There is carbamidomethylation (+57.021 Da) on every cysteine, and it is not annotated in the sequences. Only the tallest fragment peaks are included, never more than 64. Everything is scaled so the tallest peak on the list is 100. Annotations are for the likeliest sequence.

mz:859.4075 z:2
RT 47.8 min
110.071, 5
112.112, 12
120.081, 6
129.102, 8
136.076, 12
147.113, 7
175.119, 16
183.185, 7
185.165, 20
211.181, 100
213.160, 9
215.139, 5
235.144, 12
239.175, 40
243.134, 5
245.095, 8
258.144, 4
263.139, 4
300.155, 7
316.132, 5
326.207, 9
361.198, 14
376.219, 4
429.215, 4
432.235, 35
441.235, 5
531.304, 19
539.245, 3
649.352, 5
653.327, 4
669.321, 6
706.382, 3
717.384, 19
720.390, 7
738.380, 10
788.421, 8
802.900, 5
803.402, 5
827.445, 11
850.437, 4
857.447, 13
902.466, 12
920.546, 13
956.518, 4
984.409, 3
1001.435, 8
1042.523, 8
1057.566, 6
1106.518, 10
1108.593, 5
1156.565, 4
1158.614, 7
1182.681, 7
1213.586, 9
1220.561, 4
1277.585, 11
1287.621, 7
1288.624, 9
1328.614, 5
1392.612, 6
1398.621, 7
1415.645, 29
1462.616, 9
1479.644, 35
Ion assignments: y(1) +R (175.119) | y(2) +W (361.198) | y(3) +A (432.235) | y(4) +V (531.304) | y(5) +W (717.384) | y(6) +A (788.421) | y(7) +N (902.466) | y(9) +GM[Oxidation] (1106.518) | y(10) +N (1220.561) | y(11) +G (1277.585) | y(12) +D (1392.612) | y(13) +S (1479.644) | b(2) +[Delta:H(2)C(2)]-IV (239.175) | b(3) +S (326.207) | b(4) +D (441.235) | b(7) +GNG (669.321) | b(10) +M[Oxidation]NA (1001.435) | y(9)-CH4SO (1042.523) | y(10)-CH4SO (1156.565) | y(11)-CH4SO (1213.586) | y(12)-CH4SO (1328.614) | y(13)-CH4SO (1415.645) | y(13)-NH3 (1462.616) | b(10)-NH3 (984.409) | a(1) (112.112) | a(2) (211.181)
Proposed peptides:
#1 [Delta:H(2)C(2)]-IVSDGNGM[Oxidation]NAWVAWR 70%
Measured neutral mass: 1716.800 Da

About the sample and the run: Digestion of the proteins employed trypsin. Setup: Orbitrap Exploris 480, HCD.